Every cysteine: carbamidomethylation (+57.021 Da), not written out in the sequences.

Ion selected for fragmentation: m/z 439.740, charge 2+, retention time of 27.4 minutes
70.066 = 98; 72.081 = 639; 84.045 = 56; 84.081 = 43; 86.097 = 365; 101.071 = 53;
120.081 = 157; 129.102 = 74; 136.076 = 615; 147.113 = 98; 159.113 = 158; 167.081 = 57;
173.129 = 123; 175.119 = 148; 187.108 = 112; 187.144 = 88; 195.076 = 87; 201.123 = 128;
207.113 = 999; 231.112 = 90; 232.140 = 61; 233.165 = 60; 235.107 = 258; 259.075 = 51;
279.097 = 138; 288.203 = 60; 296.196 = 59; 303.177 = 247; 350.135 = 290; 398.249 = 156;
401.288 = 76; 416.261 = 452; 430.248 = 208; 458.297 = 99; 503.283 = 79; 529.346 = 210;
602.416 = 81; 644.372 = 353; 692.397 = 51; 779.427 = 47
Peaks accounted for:
immonium L/I	86.097
immonium Y	136.076
y1	175.119
a2	207.113
y2	232.140
b2	235.107
internal YD	279.097
y3	303.177
b3	350.135
y4-H2O	398.249
y4	416.261
y5	529.346
y6	644.372
Best match: AYDIIAGR [confident, 99%]
Modified residues: none; Calculated monoisotopic mass: 877.4658 Da; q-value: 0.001; Protein: Glycerol-3-phosphate dehydrogenase (PSYICH_LOCUS5953, A0A9P0CNW8); Measured neutral mass: 877.465 Da; Order not fixed by the main ion series: A1-Y2

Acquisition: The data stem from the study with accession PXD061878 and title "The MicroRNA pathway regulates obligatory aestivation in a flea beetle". The sample material stems from Psylliodes chrysocephalus. Conditions of this sample: material: whole body, adult females (pool of 4). Protein cleavage by trypsin. Fragmentation: HCD; instrument: Q Exactive.